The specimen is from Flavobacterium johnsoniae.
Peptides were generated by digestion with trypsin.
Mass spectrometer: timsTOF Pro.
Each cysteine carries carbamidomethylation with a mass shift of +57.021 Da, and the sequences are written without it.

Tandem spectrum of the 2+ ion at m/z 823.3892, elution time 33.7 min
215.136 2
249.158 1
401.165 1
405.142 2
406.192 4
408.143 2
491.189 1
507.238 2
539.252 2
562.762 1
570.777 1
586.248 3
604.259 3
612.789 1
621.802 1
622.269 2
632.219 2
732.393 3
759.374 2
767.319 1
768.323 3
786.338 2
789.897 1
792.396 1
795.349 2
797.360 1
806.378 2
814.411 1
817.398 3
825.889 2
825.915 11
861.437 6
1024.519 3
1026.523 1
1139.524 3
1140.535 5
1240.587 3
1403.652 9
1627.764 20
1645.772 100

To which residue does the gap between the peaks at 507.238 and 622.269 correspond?
Subtraction gives 115.031, which matches the residue mass of aspartate (D) (115.027).

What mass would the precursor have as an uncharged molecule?
The neutral mass is 1644.764 Da, from (m/z − 1.00728) × 2.

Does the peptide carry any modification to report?
None to report.

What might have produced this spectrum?
  ELYTDYESDNLRK [very strong]

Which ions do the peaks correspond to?
a2+ = 215.136; b3+ = 406.192; b4+ = 507.238; b5-H2O+ = 604.259; b5+ = 622.269; y6+ = 732.393; b6-H2O+ = 767.319; y7+ = 861.437; y8+ = 1024.519; y9+ = 1139.524; y10+ = 1240.587; y11+ = 1403.652

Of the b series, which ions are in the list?
b3, b4 and b5.